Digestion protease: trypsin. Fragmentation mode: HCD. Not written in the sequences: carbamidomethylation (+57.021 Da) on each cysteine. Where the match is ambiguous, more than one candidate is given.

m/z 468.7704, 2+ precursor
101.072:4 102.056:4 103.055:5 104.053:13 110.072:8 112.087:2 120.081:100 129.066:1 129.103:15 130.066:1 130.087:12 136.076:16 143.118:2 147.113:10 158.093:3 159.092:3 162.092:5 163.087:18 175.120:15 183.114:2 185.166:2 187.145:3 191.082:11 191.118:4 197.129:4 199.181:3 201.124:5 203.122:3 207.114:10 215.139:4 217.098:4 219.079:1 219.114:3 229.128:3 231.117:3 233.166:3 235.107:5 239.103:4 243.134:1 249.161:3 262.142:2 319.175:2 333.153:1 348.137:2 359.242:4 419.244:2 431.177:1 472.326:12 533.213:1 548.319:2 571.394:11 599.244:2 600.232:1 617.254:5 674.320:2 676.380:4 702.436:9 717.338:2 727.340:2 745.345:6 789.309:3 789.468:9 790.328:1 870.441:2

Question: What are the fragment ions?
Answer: 175.120 [y1] | 359.242 [y3] | 472.326 [y4] | 571.394 [y5] | 702.436 [y6] | 789.468 [y7] | 235.107 [b2] | 158.093 [y1-NH3] | 229.128 [y2-NH3] | 217.098 [b2-H2O] | 348.137 [b3-H2O] | 207.114 [a2] | 203.122 [internal MV-CO] | 219.079 [internal SM] | 231.117 [internal MV] | 104.053 [imm. M] | 112.087 [imm. R-NH3] | 120.081 [imm. F]

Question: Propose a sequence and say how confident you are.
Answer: FSMVILAR
Probability correct: 99%
Competing matches: none close